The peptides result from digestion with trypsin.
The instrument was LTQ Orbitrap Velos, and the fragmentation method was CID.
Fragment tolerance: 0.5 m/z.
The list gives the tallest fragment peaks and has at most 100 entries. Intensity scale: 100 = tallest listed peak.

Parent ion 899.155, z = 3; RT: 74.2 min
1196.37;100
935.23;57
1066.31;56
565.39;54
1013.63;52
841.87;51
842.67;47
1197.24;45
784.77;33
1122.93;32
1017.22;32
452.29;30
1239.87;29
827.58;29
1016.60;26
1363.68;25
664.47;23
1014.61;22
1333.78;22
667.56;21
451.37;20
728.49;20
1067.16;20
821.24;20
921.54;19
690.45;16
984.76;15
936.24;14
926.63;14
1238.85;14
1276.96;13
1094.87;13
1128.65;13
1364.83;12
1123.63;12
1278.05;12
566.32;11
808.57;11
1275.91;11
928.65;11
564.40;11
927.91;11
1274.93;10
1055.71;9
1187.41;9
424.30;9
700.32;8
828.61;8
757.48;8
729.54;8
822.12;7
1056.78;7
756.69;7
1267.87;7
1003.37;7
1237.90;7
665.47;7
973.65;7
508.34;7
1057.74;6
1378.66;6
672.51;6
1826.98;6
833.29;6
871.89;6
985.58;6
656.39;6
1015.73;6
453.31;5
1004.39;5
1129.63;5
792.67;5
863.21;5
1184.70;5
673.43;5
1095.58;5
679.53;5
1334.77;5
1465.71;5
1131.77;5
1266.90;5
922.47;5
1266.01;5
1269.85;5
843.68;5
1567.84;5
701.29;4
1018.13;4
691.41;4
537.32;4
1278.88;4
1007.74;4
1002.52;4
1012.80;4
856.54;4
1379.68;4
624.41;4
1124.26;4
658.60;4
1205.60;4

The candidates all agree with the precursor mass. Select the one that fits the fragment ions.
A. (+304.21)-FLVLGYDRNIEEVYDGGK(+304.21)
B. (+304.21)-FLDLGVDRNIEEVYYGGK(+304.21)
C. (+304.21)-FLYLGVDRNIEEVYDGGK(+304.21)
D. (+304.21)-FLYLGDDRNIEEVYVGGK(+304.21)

Best fit: D

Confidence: very strong, 99%
Peak assignments:
m/z 424.30: a1
m/z 451.37: y1
m/z 452.29: b1
m/z 453.31: b1 M+1
m/z 508.34: y2
m/z 537.32: a2
m/z 565.39: y3 or b2
m/z 664.47: y4
m/z 665.47: y4 M+1
m/z 700.32: b9^2
m/z 728.49: b3
m/z 729.54: b3 M+1
m/z 756.69: b10^2
m/z 784.77: y11^2
m/z 821.24: b11^2
m/z 827.58: y5
m/z 828.61: y5 M+1
m/z 841.87: y12^2
m/z 926.63: y6
m/z 927.91: y14^2
m/z 935.23: b13^2
m/z 984.76: y15^2
m/z 1013.63: b6
m/z 1014.61: b6 M+1
m/z 1016.60: b14^2
m/z 1055.71: y7
m/z 1056.78: y7 M+1
m/z 1066.31: y16^2 or b15^2
m/z 1094.87: b16^2
m/z 1122.93: y17^2 or b17^2
m/z 1128.65: b7
m/z 1129.63: b7 M+1
m/z 1184.70: y8
m/z 1567.84: y11